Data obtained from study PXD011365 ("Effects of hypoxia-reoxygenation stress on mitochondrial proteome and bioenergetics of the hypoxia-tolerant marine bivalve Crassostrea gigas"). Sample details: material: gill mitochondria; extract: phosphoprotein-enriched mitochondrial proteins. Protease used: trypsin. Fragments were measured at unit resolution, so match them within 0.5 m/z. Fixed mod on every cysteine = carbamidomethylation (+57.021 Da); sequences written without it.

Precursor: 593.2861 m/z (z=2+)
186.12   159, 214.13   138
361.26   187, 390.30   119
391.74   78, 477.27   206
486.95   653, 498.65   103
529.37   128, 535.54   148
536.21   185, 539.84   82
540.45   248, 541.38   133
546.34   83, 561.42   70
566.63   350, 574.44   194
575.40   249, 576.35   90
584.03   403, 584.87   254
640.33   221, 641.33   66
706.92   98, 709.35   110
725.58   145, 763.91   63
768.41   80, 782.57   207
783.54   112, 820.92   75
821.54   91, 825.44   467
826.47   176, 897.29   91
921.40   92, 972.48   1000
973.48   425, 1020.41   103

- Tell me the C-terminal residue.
  R = arginine.

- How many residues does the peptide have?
  It contains 10 residues.

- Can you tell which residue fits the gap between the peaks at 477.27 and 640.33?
  The gap is 163.06, which matches tyrosine (Y), residue mass 163.06.

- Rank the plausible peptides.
  NVFGQYSSQR
How sure: 0.99

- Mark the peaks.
  390.30 is y3, 477.27 is y4, 640.33 is y5, 825.44 is y7, 972.48 is y8, 486.95 is y8^2, 536.21 is y9^2, 214.13 is b2, 361.26 is b3, 546.34 is b5, 709.35 is b6, 186.12 is a2, 584.03 is prec-H2O^2, 641.33 is y5 isotope, 826.47 is y7 isotope, 973.48 is y8 isotope

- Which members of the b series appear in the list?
  b2, b3, b5 and b6.

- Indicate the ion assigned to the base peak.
  m/z 972.48 is assigned as y8, that is, the last 8 residues (FGQYSSQR), charge 1+.

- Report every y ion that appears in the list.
  y3, y4, y5, y7, y8 and y9.

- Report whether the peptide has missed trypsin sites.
  Missed sites: 0.